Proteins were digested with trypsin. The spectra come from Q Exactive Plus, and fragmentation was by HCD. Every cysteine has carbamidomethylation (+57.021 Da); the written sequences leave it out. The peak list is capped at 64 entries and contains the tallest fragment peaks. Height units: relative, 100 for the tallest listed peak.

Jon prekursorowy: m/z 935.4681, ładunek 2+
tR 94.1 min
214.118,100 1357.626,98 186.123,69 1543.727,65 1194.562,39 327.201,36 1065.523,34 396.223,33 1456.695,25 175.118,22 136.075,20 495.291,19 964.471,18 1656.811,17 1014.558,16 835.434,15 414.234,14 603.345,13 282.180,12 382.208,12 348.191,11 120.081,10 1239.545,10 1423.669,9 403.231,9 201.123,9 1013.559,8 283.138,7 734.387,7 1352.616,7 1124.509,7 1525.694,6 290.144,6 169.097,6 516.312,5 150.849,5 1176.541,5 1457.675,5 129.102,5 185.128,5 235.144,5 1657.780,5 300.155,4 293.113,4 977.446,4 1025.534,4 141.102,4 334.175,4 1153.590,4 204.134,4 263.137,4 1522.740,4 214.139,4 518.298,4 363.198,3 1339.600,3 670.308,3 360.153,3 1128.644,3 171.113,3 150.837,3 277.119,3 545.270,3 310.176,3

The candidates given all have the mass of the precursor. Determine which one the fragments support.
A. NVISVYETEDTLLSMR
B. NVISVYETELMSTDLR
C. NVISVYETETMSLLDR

Best fit: C
Series b and y, matched ions: 12 for A, 13 for B and 17 for C.

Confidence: 99%
Peak annotations: 214.12 = b2+, 1357.63 = y11+, 186.12 = a2+, 1543.73 = y13+, 1194.56 = y10+, 327.20 = b3+, 1065.52 = y9+, 396.22 = b4-H2O+, 1456.70 = y12+, 175.12 = y1+, 136.08 = imm Y, 495.29 = b5-H2O+, 964.47 = y8+, 1656.81 = y14+, 835.43 = y7+, 414.23 = b4+, 603.35 = y5+, 403.23 = y3+, 201.12 = internal-IS, 734.39 = y6+, 290.14 = y2+, 516.31 = y4+, 235.14 = internal-VY-CO, 293.11 = internal-YE, 263.14 = internal-VY, 670.31 = y11-H2O++, 310.18 = b3-NH3+